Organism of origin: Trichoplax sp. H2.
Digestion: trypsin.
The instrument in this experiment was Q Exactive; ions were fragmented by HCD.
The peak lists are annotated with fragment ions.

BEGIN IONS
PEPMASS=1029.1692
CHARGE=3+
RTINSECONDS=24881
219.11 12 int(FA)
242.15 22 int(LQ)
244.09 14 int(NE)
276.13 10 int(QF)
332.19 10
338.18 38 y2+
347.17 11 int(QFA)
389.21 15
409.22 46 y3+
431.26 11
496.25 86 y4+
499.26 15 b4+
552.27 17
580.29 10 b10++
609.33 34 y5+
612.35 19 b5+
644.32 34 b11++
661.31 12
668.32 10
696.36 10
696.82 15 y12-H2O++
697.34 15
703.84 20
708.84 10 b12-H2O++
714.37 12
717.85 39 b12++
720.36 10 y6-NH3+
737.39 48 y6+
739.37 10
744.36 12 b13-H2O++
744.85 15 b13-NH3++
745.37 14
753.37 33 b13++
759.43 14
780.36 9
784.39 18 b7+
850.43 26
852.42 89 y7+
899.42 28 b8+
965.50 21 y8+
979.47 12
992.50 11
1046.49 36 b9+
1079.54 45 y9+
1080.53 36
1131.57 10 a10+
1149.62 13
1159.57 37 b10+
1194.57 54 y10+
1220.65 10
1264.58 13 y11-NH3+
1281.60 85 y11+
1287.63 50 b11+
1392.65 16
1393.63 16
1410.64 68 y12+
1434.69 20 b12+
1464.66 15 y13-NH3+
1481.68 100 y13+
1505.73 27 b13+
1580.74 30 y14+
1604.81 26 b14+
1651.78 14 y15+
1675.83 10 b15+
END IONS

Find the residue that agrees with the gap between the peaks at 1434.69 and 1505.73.
Observed 71.04, residue mass 71.04, matched to alanine (A).

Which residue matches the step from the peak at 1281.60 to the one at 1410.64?
The distance between the peaks is 129.04, which fits the residue mass of glutamate (E), 129.04.

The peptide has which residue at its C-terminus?
That is arginine (R).

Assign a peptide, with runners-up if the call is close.
VRNEIGDDFLQFAVAESDNIDQLSAYR
Probability: 99%
Probable co-eluting peptide: NGSITQIPILTMPNDDITHPIPDLTGYITEGQIYVDR/4 at m/z 1028.52, with y3+ 389.21, y4+ 552.27, b7+ 714.37, y7+ 850.43, y9+ 1080.53